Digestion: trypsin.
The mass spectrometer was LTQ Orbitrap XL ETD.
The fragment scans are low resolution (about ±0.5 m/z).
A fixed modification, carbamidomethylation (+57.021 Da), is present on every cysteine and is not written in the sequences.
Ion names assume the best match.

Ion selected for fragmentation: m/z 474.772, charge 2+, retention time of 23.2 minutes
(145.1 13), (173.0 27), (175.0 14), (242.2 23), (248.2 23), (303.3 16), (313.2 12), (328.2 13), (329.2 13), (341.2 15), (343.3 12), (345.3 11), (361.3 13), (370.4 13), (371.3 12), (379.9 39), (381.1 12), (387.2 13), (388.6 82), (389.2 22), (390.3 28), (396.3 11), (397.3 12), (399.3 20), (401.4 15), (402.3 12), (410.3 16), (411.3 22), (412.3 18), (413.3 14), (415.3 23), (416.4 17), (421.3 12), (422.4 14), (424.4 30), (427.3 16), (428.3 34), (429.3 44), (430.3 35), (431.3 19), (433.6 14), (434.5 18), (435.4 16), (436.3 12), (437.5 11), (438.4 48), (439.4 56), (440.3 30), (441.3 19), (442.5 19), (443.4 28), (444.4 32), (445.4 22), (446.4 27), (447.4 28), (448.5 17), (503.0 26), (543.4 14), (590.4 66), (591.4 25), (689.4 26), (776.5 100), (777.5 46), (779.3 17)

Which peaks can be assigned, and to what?
590.4,y5
689.4,y6
776.5,y7
424.4,y8++
173.0,b2
446.4,b5
370.4,y3-H2O
242.2,b3-H2O
341.2,b4-H2O
428.3,b5-H2O
145.1,a2
388.6,y3 or y7++
591.4,y5 M+1
777.5,y7 M+1

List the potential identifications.
  TASVSDIKK (confidence 99%)

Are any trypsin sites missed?
1 in total, after K8.

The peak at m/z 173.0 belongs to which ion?
You are looking at b2 at m/z 173.0, which corresponds to the first 2 residues (TA), charge 1+.

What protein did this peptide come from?
Putative chaperone DNAJ protein (C3747_1g744, A0A2V2XVJ3), residues 46 to 54; it is shared, with other genes numbering 2.

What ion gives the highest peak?
m/z 776.5 is due to y7, that is, the last 7 residues (SVSDIKK), charge 1+.